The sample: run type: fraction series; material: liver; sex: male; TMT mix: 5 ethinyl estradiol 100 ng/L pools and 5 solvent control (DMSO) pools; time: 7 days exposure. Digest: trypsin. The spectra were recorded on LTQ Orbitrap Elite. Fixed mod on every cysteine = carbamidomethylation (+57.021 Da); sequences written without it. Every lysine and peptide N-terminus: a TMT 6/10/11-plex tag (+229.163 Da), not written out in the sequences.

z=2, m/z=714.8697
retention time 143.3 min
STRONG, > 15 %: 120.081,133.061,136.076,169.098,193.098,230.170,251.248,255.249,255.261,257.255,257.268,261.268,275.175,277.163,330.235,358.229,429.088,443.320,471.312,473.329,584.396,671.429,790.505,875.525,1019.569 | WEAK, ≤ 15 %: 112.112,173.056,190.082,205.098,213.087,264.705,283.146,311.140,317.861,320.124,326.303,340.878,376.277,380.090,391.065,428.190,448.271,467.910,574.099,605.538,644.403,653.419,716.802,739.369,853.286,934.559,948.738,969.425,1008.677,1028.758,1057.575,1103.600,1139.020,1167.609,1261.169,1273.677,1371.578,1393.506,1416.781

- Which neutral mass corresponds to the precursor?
  1427.725 Da = 2 × (m/z − 1.00728).

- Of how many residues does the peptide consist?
  12 amino acid residues.

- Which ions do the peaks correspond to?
  133.061	y1 +N
190.082	y2 +G
358.229	b1 +Q
471.312	b2 +I
584.396	b3 +L
671.429	b4 +S
875.525	b6 +FG
1019.569	b8 +SG
173.056	y2-NH3
653.419	b4-H2O
330.235	a1
443.320	a2
120.081	imm(F)
136.076	imm(Y)
230.170	whole tag

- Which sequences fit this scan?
  QILSFGSGYGGN (confident, 99%)

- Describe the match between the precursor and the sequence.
  The calculated m/z comes out at 714.8697, for an error of 0.0 ppm.

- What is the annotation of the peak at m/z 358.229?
  Peak at m/z 358.229, assigned b1: the first residue (Q), charge 1+.

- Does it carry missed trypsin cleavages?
  Zero missed sites.

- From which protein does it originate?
  phosphoenolpyruvate carboxykinase (GTP) (A0A3Q2FEZ2), residues 236 to 247.